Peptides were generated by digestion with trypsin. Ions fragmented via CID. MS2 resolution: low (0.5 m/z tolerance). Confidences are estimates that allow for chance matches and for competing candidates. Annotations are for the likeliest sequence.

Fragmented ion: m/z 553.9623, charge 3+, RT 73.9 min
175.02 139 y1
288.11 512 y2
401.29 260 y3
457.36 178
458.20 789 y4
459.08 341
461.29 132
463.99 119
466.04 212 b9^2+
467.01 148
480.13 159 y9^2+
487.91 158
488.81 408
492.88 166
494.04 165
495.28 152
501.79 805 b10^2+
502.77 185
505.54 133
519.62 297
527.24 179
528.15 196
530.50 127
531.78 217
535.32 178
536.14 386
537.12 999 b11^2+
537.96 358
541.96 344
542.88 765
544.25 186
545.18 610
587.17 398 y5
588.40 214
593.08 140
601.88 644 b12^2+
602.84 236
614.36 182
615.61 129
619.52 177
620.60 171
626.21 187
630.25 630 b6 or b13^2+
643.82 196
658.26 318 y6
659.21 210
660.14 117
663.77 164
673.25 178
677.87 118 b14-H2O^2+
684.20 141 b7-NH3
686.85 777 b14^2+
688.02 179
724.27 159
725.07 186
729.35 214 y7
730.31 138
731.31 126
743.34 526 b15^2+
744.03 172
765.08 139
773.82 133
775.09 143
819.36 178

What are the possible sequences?
1) QAVLMSATEAAEGLLR	very high, 99%

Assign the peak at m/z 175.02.
Peak at m/z 175.02, assigned y1: the last residue (R), charge 1+.

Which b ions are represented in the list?
b9, b10, b11, b12, b14 and b15.